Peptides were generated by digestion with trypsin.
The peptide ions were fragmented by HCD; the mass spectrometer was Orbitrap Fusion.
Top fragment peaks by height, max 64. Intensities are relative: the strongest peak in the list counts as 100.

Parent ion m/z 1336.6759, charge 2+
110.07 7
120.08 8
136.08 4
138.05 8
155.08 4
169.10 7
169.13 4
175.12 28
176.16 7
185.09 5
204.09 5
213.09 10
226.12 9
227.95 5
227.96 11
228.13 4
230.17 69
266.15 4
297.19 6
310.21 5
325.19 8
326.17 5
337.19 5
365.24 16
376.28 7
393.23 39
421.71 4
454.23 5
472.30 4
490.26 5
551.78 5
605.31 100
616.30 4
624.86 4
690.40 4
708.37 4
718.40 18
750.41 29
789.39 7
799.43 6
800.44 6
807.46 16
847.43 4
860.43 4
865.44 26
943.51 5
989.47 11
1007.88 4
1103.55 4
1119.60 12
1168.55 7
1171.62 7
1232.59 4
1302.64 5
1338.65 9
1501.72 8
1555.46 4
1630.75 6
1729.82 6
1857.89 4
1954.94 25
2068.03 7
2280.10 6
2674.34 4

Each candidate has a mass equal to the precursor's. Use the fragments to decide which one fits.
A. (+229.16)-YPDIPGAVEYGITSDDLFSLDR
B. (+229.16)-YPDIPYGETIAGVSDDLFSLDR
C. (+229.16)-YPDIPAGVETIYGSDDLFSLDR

Answer: A
Matched b and y ions: 18 for A, 11 for B and 16 for C.

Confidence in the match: 0.90
Annotated peaks:
mz,ion
175.12,y1
490.26,y4
750.41,y6
865.44,y7
1168.55,y10
1338.65,y12
1501.72,y13
1630.75,y14
1729.82,y15
1857.89,y17
1954.94,y18
2068.03,y19
2280.10,y21
393.23,b1
605.31,b3
718.40,b4
943.51,b7
1171.62,b9
847.43,y7-H2O
365.24,a1
690.40,a4
155.08,int. PG
185.09,int. PD-CO
213.09,int. PD
226.12,int. PGA
228.13,int. GAV
325.19,int. PGAV
326.17,int. PDI
454.23,int. PGAVE
120.08,immonium F
136.08,immonium Y
230.17,cleaved tag